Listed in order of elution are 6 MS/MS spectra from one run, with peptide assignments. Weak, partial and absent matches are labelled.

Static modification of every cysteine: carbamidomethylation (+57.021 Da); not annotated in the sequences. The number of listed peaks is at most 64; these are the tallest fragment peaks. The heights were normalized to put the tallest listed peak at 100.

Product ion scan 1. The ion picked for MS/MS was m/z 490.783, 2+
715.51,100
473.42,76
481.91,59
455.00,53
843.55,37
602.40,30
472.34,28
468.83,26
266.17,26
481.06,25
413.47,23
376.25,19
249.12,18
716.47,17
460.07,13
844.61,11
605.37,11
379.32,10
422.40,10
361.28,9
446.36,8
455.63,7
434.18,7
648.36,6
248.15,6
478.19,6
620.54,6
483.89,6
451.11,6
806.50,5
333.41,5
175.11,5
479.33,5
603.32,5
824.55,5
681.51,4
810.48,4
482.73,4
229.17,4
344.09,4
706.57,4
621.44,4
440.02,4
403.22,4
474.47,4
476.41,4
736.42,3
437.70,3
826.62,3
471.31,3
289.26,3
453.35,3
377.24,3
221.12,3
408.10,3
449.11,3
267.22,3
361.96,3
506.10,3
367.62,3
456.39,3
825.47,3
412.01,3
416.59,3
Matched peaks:
- 175.11: y1
- 289.26: y3
- 376.25: y4
- 602.40: y6
- 715.51: y7
- 843.55: y8
- 422.40: y8++
- 266.17: b2
- 379.32: b3
- 605.37: b5
- 806.50: b8
- 471.31: y5-H2O
- 472.34: y5-NH3
- 826.62: y8-NH3
- 413.47: y8-H2O++
- 248.15: b2-H2O
- 249.12: b2-NH3
- 361.28: b3-H2O
- 481.91: p-H2O++
- 377.24: y4 isotope
- 603.32: y6 isotope
- 716.47: y7 isotope
- 844.61: y8 isotope
Ranking:
  HQLLISGGR: 85%
  anything else: 15%

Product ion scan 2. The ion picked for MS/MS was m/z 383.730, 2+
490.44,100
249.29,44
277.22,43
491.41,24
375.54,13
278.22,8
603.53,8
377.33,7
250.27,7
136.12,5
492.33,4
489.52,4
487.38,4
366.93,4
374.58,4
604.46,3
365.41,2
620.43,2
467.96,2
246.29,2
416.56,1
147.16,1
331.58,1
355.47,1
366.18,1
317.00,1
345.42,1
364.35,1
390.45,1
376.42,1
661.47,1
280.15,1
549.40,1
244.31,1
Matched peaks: none
Ranking: unidentified

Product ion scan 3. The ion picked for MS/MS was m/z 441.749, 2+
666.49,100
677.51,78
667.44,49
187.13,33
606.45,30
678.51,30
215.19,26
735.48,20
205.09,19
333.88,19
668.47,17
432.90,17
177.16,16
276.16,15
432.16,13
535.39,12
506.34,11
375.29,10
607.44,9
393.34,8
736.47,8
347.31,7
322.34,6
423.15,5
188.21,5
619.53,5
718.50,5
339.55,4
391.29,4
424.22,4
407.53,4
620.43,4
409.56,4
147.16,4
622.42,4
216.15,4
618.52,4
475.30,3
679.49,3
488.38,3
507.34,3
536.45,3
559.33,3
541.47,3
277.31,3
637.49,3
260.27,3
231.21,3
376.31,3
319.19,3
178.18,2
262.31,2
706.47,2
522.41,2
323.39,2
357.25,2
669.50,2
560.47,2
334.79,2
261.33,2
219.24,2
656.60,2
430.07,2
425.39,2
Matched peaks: none
Ranking: unidentified

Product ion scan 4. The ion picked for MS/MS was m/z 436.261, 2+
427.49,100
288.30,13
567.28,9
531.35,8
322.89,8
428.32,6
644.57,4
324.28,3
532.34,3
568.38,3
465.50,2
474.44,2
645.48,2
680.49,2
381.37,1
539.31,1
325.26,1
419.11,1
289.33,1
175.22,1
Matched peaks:
- 175.22: y1
- 288.30: y2
- 531.35: y4
- 644.57: y5
- 322.89: y5++
- 324.28: b3-NH3
- 567.28: b5-NH3
- 427.49: p-H2O++
- 532.34: y4 isotope
- 568.38: b5-NH3 isotope
- 645.48: y5 isotope
Ranking:
  QVLGWIR: 95%

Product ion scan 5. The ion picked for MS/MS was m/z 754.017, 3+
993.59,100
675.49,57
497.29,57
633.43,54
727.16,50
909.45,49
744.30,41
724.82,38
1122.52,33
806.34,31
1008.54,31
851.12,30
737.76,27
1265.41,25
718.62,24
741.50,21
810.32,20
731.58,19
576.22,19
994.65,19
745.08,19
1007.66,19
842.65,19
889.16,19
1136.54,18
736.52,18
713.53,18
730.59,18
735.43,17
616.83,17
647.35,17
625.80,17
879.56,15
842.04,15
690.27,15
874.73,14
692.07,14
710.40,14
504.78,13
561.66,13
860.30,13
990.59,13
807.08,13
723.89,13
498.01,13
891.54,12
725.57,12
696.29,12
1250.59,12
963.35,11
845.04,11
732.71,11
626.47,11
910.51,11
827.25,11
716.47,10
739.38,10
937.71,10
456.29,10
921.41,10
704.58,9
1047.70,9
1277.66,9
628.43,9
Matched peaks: none
Ranking: no reliable match

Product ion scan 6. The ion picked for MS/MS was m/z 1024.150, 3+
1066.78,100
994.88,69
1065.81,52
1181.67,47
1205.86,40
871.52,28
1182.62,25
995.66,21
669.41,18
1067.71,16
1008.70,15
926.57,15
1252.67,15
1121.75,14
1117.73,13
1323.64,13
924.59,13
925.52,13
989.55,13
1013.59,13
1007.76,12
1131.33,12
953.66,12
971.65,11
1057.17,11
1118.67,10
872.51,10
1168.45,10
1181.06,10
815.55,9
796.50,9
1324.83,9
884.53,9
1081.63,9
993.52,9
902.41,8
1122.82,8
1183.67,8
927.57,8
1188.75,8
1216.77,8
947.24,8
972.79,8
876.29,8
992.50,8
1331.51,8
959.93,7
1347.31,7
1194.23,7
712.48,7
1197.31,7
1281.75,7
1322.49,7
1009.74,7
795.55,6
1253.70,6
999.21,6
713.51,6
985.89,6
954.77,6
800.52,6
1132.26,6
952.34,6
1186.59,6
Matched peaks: none
Ranking: none found

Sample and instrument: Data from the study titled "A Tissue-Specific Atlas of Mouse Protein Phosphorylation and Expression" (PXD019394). The sample was taken from Mus musculus. Part of a tissue atlas of mouse protein expression and phosphorylation across nine tissues. These runs hold brain protein expression profiled by GeLC-MS, with 12 gel slices, and testis phosphoproteome profiled by SCX fractionation and IMAC enrichment, with 12 fractions each injected twice. The sample: run type: fraction series; material: brain; extract: whole proteome, in-gel tryptic digest; fraction: 2. Digestion was done with trypsin. Recorded with CID fragmentation (instrument: LTQ Orbitrap). Expect fragment mass errors of up to 0.5 m/z.